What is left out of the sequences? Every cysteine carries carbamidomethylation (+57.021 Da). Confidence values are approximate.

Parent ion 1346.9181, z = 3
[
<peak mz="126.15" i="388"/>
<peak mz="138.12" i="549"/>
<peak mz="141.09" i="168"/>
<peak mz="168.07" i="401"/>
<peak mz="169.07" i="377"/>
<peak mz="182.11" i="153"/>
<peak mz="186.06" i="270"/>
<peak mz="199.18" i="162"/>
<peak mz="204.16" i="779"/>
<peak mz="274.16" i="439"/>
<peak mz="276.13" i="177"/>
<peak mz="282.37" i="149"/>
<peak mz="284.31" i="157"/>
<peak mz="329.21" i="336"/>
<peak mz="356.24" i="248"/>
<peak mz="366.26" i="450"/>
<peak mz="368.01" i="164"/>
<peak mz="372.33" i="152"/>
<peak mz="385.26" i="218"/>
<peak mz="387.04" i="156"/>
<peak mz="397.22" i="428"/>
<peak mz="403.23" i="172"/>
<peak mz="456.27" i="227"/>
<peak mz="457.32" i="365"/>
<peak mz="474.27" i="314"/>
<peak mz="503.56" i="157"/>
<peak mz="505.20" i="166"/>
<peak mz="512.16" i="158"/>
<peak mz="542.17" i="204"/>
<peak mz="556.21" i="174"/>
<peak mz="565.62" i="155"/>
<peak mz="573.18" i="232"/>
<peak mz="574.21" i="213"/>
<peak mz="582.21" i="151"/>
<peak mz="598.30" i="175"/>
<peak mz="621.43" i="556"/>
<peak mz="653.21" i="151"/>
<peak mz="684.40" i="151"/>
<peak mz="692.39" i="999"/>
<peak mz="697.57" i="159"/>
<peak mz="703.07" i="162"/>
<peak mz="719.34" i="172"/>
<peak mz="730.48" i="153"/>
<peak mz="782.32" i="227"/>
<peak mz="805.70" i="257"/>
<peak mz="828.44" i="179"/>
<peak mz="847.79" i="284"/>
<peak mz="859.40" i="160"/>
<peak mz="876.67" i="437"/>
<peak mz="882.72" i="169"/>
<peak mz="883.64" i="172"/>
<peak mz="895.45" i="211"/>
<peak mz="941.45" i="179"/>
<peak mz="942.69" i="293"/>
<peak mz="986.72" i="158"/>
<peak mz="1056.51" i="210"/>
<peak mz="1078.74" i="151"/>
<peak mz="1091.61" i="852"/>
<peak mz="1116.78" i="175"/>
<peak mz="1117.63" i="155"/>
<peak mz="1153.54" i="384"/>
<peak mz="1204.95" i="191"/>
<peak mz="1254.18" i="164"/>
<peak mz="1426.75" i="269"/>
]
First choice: unknown

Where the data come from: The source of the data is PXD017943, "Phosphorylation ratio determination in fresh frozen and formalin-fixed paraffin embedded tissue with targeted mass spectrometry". The sample was obtained from Homo sapiens. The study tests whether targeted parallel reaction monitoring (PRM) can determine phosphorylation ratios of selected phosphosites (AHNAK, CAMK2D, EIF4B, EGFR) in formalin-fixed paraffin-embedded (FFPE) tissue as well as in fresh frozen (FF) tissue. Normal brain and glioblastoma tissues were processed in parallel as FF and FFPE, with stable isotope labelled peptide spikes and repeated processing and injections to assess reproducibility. Conditions of this sample: material: fresh frozen brain tissue; clinical group: glioblastoma multiforme. Instrument of acquisition: Orbitrap Fusion Lumos. Fragment m/z values are accurate only to about 0.5.